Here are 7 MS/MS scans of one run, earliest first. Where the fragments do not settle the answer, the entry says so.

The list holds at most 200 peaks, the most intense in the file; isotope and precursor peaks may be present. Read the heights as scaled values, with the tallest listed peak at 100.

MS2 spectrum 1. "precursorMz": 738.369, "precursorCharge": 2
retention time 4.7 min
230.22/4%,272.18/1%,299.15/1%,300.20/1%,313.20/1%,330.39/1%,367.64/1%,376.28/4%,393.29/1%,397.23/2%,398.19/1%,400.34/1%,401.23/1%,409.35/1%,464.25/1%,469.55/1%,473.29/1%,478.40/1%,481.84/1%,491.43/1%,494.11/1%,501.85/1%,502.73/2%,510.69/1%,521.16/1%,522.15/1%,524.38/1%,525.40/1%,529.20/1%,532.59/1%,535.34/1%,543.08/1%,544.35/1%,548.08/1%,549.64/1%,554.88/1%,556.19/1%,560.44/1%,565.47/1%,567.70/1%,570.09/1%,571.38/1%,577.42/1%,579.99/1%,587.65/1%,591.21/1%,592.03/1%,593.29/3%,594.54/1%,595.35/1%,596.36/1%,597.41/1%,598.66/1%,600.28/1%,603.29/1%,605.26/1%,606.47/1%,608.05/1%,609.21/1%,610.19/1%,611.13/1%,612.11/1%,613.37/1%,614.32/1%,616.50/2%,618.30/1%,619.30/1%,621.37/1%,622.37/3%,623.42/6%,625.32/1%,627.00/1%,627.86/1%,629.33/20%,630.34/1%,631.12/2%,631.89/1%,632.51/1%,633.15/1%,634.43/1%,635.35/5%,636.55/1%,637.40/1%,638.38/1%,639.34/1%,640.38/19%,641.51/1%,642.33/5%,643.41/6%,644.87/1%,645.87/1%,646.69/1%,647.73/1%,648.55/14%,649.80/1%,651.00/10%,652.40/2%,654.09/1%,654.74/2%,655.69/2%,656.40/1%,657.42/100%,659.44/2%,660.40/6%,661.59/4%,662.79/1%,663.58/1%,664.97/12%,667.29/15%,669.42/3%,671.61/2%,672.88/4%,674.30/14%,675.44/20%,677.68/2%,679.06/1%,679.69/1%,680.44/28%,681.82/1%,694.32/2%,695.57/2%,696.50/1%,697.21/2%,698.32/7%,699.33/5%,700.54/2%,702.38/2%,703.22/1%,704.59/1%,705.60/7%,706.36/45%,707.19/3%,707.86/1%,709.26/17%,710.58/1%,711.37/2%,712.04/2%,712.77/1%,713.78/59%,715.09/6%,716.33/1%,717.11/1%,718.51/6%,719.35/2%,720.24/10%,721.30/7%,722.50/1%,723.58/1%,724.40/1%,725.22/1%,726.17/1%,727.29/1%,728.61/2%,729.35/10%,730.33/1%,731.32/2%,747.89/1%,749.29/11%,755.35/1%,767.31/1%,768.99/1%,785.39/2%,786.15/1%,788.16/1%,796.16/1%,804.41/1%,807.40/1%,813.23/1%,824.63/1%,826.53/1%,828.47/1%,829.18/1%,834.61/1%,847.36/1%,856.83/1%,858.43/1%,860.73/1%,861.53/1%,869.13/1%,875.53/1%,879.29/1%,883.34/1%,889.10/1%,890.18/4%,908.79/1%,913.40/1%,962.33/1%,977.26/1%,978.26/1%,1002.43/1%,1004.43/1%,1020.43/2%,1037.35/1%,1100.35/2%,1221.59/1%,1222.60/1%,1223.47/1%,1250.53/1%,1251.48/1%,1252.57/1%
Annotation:
ion	m/z
y1	376.28
y3	629.33
b3	593.29
b4	680.44
y4-H3PO4	698.32
b5-H3PO4	749.29
precursor-H2O++	729.35
y3 isotope	630.34
Candidates, best first:
- (+229.16)-SM(+15.99)ESS(+79.97)PRK(+229.16) (highly likely, 90%)
Chemical formula: C52[13C]8H105N14[15N]2O22PS; Observed mass: 1474.723 Da

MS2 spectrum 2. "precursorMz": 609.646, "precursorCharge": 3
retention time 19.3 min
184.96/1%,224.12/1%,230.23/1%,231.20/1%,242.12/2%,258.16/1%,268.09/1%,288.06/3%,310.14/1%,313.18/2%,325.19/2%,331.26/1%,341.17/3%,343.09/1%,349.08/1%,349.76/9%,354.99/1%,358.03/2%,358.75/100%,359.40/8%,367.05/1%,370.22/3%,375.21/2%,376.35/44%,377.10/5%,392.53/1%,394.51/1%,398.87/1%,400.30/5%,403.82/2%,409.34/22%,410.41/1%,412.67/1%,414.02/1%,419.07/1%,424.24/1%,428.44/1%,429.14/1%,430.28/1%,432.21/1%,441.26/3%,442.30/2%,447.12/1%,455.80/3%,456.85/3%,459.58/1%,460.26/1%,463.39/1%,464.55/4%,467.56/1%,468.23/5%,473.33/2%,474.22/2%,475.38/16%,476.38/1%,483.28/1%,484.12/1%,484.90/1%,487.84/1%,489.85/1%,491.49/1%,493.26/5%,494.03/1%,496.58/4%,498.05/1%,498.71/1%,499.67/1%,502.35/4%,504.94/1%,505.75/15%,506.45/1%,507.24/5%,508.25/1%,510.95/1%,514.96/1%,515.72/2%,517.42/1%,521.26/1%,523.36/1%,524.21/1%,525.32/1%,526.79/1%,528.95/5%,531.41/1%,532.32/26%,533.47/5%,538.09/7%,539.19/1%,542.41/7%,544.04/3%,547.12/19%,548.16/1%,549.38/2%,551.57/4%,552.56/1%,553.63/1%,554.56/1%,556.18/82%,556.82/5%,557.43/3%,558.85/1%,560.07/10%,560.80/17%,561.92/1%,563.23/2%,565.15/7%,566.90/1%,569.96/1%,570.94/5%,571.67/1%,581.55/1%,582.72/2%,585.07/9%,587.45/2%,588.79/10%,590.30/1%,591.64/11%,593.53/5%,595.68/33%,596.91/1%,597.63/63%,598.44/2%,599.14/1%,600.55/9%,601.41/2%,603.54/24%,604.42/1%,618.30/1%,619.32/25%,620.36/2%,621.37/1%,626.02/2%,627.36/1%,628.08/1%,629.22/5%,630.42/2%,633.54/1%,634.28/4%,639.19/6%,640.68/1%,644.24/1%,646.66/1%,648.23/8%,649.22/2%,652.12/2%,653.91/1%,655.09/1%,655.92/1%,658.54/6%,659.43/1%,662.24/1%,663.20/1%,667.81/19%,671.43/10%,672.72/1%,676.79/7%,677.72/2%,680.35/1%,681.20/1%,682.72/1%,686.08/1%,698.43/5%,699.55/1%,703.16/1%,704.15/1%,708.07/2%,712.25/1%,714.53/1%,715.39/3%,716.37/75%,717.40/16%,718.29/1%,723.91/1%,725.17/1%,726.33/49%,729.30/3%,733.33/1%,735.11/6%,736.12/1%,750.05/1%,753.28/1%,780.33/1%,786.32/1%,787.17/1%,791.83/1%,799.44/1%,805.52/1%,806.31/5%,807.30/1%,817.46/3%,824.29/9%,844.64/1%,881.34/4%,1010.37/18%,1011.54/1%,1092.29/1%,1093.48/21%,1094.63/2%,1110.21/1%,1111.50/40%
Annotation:
ion	m/z
y1	376.35
y2	475.38
y3	532.32
y4	619.32
y5	716.37
y5++	358.75
y6	817.46
y6++	409.34
y8++	502.35
y10++	588.79
b2	468.23
b3	565.15
b6	824.29
b7	881.34
b7++	441.26
b8	1010.37
b8++	505.75
b9	1111.50
b9++	556.18
b11++	648.23
b12++	676.79
y5-H2O	698.43
y12-H2O++	671.43
b2-H3PO4	370.22
b4-H2O	634.28
b6-H2O	806.31
b9-H2O	1093.48
b9-H3PO4++	507.24
b10-H2O++	595.68
b12-H2O++	667.81
b3-H2O or b9-H2O++	547.12
b13++ or b6-H3PO4	726.33
precursor-H2O+++	603.54
y2 isotope	476.38
y3 isotope	533.47
y4 isotope	620.36
y5-H2O isotope	699.55
y5 isotope	717.40
b6-H2O isotope	807.30
b8 isotope	1011.54
b9-H2O isotope	1094.63
Candidates, best first:
- (+229.16)-AS(+79.97)PSTAGETPSGVK(+229.16) (almost certain, 98%)
Chemical formula: C69[13C]8H130N17[15N]2O29P; Observed mass: 1825.916 Da

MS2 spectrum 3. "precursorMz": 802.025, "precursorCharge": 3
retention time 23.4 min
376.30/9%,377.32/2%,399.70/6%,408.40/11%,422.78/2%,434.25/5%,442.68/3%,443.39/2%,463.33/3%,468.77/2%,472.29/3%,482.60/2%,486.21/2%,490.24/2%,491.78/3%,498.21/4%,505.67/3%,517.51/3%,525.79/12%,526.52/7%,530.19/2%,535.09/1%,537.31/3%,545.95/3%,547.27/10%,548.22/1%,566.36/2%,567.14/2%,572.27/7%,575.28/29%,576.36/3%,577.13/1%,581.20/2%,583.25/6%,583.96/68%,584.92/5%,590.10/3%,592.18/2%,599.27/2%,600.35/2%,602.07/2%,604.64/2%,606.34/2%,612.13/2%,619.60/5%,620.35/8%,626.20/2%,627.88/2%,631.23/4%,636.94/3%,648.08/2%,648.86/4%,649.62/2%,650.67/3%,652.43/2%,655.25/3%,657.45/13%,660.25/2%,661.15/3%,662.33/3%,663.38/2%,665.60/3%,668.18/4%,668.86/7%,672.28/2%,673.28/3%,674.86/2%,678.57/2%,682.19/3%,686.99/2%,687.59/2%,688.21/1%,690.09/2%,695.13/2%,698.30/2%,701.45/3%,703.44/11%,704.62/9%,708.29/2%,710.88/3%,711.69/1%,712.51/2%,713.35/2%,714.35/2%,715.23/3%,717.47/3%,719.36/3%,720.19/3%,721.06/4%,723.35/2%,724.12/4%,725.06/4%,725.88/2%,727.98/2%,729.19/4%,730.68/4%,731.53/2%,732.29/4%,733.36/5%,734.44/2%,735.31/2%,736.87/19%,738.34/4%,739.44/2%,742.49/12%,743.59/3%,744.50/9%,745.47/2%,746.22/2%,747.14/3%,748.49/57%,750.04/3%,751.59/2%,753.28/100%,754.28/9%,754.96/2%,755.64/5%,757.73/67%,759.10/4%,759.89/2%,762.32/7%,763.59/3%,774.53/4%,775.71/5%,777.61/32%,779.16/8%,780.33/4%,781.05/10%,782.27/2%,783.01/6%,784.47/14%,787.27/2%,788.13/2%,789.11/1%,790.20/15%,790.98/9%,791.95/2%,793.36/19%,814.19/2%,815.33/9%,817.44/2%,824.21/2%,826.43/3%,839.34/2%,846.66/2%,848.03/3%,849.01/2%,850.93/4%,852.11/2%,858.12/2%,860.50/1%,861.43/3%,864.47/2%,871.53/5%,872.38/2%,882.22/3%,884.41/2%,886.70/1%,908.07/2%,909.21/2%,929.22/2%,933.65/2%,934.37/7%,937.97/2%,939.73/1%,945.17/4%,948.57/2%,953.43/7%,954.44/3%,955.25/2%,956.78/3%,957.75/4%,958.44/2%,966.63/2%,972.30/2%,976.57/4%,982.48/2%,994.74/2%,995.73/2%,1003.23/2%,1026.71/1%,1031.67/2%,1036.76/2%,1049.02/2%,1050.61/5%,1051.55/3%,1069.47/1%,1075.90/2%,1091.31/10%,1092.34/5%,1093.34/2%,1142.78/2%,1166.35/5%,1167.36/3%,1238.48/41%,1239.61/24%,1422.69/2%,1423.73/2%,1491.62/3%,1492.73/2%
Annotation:
ion	m/z
y1	376.30
y2	490.24
y3	547.27
y6	815.33
y6++	408.40
y7	982.48
y9++	583.96
y10++	657.45
b4	631.23
b5	732.29
b6	861.43
b8	1091.31
b9	1238.48
y7-H3PO4	884.41
b12-H3PO4	1491.62
y1 isotope	377.32
y3 isotope	548.22
b8 isotope	1092.34
b9 isotope	1239.61
b12-H3PO4 isotope	1492.73
Candidates, best first:
- (+229.16)-EGNTTEDDFPSS(+79.97)PGNGNK(+229.16) (almost certain, 98%)
Chemical formula: C91[13C]8H153N24[15N]2O41P; Observed mass: 2403.053 Da

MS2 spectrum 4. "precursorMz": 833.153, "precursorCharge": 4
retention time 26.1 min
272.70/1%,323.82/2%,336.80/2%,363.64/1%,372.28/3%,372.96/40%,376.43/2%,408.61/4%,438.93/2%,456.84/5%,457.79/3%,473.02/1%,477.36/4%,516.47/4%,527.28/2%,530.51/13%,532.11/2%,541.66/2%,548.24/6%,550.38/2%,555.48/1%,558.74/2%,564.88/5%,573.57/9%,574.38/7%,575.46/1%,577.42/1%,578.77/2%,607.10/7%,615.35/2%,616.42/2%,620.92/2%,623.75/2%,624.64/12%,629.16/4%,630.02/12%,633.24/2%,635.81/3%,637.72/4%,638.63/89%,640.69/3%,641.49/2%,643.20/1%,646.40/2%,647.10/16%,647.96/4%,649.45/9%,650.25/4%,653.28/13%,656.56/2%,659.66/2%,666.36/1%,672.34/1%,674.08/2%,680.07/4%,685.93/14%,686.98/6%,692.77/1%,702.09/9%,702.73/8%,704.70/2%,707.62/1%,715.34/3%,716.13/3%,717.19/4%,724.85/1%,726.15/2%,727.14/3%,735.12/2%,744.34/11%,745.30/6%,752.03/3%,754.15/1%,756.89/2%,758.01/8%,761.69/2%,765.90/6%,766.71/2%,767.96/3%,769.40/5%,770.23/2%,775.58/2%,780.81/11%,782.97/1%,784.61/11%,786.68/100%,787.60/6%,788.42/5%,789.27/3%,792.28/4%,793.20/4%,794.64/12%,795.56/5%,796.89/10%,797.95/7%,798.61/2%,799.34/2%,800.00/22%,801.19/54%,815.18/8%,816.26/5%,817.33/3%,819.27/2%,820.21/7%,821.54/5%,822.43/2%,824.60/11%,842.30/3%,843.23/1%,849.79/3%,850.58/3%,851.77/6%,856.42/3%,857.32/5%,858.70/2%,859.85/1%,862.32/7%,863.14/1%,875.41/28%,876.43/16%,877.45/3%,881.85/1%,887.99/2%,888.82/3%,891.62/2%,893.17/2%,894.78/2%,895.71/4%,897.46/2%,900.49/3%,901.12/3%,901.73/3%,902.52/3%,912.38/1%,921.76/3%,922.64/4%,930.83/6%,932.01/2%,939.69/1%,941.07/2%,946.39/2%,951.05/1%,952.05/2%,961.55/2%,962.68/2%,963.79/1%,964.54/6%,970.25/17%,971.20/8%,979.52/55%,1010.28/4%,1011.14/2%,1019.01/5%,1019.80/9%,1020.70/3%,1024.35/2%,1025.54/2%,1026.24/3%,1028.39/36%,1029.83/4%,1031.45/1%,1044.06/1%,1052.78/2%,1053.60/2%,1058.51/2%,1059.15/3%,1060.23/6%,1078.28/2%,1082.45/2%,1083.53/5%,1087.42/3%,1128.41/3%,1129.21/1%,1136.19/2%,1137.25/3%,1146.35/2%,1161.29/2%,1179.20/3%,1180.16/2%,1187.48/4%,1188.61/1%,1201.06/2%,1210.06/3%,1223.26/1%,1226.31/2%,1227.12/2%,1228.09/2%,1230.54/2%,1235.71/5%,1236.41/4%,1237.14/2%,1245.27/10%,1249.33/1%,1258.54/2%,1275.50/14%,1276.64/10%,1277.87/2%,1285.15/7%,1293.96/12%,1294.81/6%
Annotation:
ion	m/z
y2	477.36
y3	548.24
y4	649.45
y6	875.41
y16++	979.52
y17++	1028.39
y17+++	685.93
y22++	1293.96
b5	744.34
b5++	372.96
b8++	530.51
b9++	573.57
b10	1275.50
b10++	638.63
b18+++	702.09
b21-H3PO4++	1179.20
b21-H3PO4+++	786.68
y16+++ or y17-H3PO4+++	653.28
y4 isotope	650.25
b5 isotope	745.30
y6 isotope	876.43
Candidates, best first:
- (+229.16)-RGEGDAPFSEPGTTSTQRPSS(+79.97)PETATK(+229.16) (more likely than not, 75%)
- (+229.16)-RGEGDAPFSEPGTTSTQRPS(+79.97)SPETATK(+229.16) (less likely, 15%)
- (+229.16)-RGEGDAPFSEPGTTS(+79.97)TQRPSSPETATK(+229.16) (less likely, 5%)
Observed mass: 3328.583 Da

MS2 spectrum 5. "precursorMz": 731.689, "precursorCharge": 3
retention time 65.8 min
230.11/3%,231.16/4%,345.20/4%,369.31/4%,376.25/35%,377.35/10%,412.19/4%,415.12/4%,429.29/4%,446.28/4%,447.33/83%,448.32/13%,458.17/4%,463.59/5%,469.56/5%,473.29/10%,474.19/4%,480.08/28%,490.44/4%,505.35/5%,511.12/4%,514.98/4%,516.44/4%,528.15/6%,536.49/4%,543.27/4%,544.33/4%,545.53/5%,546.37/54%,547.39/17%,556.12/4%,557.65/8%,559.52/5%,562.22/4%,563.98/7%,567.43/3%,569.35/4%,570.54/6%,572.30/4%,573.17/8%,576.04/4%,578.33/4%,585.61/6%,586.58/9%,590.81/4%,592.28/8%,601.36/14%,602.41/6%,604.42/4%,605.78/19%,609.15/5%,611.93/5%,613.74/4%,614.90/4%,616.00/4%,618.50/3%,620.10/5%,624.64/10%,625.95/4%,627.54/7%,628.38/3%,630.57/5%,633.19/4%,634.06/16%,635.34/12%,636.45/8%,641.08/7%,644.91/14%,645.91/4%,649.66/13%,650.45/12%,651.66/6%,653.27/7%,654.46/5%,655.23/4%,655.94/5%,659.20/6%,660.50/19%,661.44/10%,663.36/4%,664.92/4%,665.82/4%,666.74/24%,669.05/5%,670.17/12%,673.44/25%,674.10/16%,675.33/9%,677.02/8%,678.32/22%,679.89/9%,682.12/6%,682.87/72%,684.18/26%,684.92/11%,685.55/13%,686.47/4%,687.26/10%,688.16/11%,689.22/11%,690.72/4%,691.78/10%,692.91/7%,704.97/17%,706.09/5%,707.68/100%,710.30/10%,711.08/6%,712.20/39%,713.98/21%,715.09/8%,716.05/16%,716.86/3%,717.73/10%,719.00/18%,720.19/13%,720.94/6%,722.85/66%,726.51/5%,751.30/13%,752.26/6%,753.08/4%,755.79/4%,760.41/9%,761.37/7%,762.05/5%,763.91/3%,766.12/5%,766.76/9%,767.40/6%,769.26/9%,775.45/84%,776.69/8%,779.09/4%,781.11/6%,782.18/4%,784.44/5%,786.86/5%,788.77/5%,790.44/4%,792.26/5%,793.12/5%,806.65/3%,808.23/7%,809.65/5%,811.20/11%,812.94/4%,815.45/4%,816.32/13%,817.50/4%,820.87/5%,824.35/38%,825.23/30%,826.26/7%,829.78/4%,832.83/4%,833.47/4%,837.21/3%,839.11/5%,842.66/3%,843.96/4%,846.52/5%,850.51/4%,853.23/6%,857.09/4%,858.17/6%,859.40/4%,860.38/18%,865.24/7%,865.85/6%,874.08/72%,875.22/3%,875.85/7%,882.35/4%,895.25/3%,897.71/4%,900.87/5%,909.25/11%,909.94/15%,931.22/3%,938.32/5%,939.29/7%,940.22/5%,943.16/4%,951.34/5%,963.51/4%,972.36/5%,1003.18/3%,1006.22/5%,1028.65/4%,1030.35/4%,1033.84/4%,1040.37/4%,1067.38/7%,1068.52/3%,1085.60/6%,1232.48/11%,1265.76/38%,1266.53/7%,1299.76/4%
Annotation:
ion	m/z
y1	376.25
y2	447.33
y3	546.37
y10++	685.55
b11++	684.18
b14++	874.08
b15++	909.25
b11-H3PO4++	635.34
b12-H3PO4++	719.00
b13-H3PO4++	775.45
b15-H3PO4++	860.38
b6 or b13++	824.35
y1 isotope	377.35
y2 isotope	448.32
y3 isotope	547.39
Candidates, best first:
- (+229.16)-SIGS(+79.97)AVDQGNES(+79.97)IVAK(+229.16) (highly likely, 85%)
- (+229.16)-S(+79.97)IGSAVDQGNES(+79.97)IVAK(+229.16) (less likely, 10%)
Chemical formula: C81[13C]8H153N21[15N]2O36P2; Observed mass: 2192.045 Da

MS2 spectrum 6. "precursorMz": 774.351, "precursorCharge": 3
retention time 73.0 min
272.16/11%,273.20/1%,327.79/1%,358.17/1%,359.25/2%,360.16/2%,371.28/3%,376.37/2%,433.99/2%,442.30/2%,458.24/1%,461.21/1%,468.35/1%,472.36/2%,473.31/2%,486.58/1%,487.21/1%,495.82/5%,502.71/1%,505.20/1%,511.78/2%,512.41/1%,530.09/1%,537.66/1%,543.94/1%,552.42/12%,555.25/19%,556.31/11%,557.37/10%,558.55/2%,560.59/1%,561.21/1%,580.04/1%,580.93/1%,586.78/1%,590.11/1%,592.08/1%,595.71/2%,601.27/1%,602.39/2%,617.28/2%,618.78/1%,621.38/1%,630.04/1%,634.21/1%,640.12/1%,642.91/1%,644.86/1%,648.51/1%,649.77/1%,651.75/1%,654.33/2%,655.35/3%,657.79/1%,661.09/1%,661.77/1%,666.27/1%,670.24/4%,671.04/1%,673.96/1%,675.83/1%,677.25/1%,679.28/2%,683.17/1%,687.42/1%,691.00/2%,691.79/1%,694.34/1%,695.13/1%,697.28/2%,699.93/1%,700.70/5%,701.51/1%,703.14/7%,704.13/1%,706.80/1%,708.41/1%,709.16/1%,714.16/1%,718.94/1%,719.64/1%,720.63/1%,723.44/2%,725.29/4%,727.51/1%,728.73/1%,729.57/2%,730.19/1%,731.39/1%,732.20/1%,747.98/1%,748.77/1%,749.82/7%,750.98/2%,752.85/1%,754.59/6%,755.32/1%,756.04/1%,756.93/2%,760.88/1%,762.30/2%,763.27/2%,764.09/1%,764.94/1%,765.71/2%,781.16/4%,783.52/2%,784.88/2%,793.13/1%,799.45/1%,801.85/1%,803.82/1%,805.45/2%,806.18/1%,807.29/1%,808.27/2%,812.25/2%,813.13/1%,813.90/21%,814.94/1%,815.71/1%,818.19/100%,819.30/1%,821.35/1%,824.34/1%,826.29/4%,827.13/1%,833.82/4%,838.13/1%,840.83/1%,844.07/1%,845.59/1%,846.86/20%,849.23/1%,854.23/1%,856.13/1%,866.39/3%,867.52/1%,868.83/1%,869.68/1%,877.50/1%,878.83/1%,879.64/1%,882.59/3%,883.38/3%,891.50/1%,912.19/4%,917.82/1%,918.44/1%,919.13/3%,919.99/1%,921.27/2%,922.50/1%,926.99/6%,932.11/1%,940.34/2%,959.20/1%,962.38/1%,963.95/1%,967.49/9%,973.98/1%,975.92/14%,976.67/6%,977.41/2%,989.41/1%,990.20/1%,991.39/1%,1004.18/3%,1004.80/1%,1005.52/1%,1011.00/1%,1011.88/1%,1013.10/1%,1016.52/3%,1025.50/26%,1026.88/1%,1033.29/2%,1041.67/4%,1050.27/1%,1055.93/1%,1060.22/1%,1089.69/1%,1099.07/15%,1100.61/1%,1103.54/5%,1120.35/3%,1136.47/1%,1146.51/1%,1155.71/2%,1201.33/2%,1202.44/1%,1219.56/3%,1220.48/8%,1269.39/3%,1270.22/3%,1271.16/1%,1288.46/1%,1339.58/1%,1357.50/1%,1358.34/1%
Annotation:
ion	m/z
y2	272.16
y3	371.28
y4	442.30
y6	670.24
y8	866.39
y8++	433.99
b13++	826.29
b16++	975.92
y10-H3PO4++	511.78
b14-H3PO4++	833.82
b16-H3PO4++	926.99
b9-H3PO4++ or y10-NH3++	552.42
y6 isotope	671.04
y8 isotope	867.52
Candidates, best first:
- (+229.16)-AGM(+15.99)SSNQS(+79.97)ISS(+79.97)PVLDAVPR (more likely than not, 80%)
- anything else (less likely, 20%)
Observed mass: 2320.031 Da

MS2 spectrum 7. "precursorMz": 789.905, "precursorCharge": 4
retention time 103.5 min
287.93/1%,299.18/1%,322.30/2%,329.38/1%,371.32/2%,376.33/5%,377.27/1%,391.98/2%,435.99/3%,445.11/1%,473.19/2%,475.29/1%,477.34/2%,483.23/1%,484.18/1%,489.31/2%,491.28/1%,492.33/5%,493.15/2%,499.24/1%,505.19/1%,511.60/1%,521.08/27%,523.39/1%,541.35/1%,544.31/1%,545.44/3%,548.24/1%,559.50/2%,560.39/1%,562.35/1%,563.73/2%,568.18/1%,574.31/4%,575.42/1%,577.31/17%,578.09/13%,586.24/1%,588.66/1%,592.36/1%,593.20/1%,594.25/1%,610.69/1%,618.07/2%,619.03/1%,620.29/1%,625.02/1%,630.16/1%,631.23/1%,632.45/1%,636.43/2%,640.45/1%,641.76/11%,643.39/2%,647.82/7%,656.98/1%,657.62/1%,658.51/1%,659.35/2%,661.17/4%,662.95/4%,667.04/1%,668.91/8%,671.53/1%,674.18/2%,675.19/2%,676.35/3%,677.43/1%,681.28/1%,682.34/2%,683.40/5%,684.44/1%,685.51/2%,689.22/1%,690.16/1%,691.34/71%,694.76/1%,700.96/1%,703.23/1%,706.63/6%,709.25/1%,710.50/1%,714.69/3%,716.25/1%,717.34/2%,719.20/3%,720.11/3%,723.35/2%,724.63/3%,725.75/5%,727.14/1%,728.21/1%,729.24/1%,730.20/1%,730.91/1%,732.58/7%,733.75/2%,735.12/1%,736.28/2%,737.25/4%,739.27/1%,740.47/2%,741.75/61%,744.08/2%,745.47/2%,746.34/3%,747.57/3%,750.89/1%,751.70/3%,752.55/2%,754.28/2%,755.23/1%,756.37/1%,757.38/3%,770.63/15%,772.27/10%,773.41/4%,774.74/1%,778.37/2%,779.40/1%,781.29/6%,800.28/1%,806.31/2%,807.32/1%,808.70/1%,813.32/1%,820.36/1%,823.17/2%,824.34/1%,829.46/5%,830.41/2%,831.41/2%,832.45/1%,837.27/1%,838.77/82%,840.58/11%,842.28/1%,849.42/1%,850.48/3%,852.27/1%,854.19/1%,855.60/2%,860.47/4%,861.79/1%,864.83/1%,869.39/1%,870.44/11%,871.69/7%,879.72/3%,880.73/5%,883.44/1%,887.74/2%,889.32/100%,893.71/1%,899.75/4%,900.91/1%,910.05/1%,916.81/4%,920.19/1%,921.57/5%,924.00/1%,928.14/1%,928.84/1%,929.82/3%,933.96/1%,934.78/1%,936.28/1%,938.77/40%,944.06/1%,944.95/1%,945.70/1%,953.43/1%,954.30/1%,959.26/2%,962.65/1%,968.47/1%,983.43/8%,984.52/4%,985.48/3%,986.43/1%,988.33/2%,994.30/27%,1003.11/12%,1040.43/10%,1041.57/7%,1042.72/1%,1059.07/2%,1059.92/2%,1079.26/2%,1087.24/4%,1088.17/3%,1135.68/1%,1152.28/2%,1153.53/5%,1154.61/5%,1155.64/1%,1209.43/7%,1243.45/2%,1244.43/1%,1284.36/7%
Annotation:
ion	m/z
y1	376.33
y3	574.31
y13++	889.32
y14++	938.77
y16++	1059.07
b3	545.44
b6	870.44
b7	983.43
b8	1040.43
b8++	521.08
b9	1153.53
b9++	577.31
b11++	691.34
b12++	741.75
y10-H3PO4++	683.40
y12++ or b14-H2O++	838.77
y1 isotope	377.27
y3 isotope	575.42
b7 isotope	984.52
b8 isotope	1041.57
Candidates, best first:
- (+229.16)-VSEPVEIGIQVTPDEDDHLLS(+79.97)PTK(+229.16) (almost certain, 98%)
Chemical formula: C130[13C]8H225N30[15N]2O49P; Observed mass: 3155.591 Da

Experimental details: The sample was sourced from Homo sapiens. Conditions of this sample: strain: HEK293T; material: cells; extract: phosphopeptide enrichment (Fe-NTA); fraction: 4. Protein cleavage by trypsin. Data were collected with CID fragmentation on Orbitrap Fusion Lumos. MS2 resolution: low (0.5 m/z tolerance).